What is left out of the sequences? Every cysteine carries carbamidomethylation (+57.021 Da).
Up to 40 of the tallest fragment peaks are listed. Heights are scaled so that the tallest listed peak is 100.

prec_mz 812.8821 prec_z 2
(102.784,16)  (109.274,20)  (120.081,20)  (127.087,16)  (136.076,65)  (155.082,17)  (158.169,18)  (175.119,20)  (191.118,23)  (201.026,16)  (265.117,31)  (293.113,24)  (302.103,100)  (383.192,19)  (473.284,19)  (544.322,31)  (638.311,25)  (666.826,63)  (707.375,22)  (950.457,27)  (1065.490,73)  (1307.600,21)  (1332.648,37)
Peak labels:
y1 +R	175.119
y4 +NAI	473.284
y5 +A	544.322
y6 +Y	707.375
y8 +DQ	950.457
y9 +D	1065.490
y11++ +PL	638.311
y12 +G	1332.648
y12++	666.826
b2 +YE	293.113
a2	265.117
int(GP-CO)	127.087
int(GP)	155.082
int(GPLD)	383.192
immonium Y	136.076
Possible peptides:
  YEGPLDDQYANAIR (almost certain)
Mods: none
Calculated monoisotopic mass: 1623.7529 Da
Precursor error: -2.0 ppm
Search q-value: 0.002
Protein's organism: Arabidopsis thaliana
Neutral mass: 1623.750 Da
Residues whose order the peaks leave open: Y1-E2, P4-L5, D7-Q8, N11-I13

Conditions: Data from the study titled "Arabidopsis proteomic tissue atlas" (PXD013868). The sample under study is from Arabidopsis thaliana. Sample conditions: strain: Columbia-0; genotype: wild type. The protease used was trypsin. Fragmentation: HCD; instrument: Q Exactive HF.